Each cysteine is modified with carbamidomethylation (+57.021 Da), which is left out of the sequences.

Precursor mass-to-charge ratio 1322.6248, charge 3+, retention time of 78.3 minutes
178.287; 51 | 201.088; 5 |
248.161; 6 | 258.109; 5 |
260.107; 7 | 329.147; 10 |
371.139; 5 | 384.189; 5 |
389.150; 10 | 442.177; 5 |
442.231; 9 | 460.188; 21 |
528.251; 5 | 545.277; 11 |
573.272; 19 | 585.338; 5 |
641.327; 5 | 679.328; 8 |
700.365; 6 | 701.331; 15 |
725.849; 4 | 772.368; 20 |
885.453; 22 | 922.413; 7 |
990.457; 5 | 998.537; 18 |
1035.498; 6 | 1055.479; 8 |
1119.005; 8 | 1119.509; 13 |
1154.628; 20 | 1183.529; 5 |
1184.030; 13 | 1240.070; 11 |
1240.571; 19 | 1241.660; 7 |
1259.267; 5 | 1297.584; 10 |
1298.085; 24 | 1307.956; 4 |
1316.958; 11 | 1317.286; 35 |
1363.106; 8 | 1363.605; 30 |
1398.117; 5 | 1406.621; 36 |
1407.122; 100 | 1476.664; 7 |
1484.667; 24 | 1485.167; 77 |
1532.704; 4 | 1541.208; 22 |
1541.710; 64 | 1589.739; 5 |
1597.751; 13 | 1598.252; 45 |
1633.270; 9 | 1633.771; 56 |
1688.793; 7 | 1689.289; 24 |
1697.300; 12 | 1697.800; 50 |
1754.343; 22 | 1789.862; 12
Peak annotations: 248.161 is y2 +TK | 679.328 is y6 | 922.413 is y8 +NE | 1035.498 is y9 +L | 990.457 is y16 2+ | 1119.005 is y18 2+ +QE | 1183.529 is y19 2+ +E | 1240.070 is y20 2+ +L | 1297.584 is y21 2+ +D | 1363.106 is y22 2+ +M | 1406.621 is y23 2+ +S | 1484.667 is y24 2+ +K[Formyl] | 1541.208 is y25 2+ +L | 1597.751 is y26 2+ +L | 1633.270 is y27 2+ +A | 1697.300 is y28 2+ +Q | 260.107 is b3 +MGA | 389.150 is b4 +E | 460.188 is b5 +A | 573.272 is b6 +I | 701.331 is b7 +Q | 772.368 is b8 +A | 885.453 is b9 +L | 998.537 is b10 +L | 1154.628 is b11 +K[Formyl] | 1241.660 is b12 +S | 1398.117 is y23-NH3 2+ | 1532.704 is y25-NH3 2+ | 1688.793 is y28-NH3 2+ | 371.139 is b4-H2O | 442.177 is b5-H2O | 545.277 is a6 | 1316.958 is prec-NH3 3+ | 258.109 is int. GAE | 329.147 is int. GAEA | 442.231 is int. EAIQ | 1119.509 is y18 2+ M+1 | 1184.030 is y19 2+ M+1 | 1240.571 is y20 2+ M+1 | 1298.085 is y21 2+ M+1 | 1317.286 is prec-NH3 3+ M+1 | 1407.122 is y23 2+ M+1 | 1485.167 is y24 2+ M+1 | 1541.710 is y25 2+ M+1 | 1598.252 is y26 2+ M+1 | 1689.289 is y28-NH3 2+ M+1
Suggested sequence: MGAEAIQALLK[Formyl]SMDLEQECEQLREELNETNSETK
Certainty: strong, 90%
Lower-ranked matches: nothing close
Modified residues: formylation on K11; Calculated mass: 3964.8340 Da; Share of listed intensity explained: 75%; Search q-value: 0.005; Protein's organism: Escherichia coli; Observed mass: 3964.853 Da; Order not fixed by the main ion series: M1-A3, Q17-E18, C19-E25, N27-E28, T29-E32, T33-K34

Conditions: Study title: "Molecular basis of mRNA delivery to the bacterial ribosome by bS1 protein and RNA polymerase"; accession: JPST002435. The specimen is from Escherichia coli. Experimental condition: fraction: peptide SEC fraction 5. Peptides were produced with trypsin as the protease. The peptide ions were fragmented by HCD; the mass spectrometer was Orbitrap Fusion Lumos.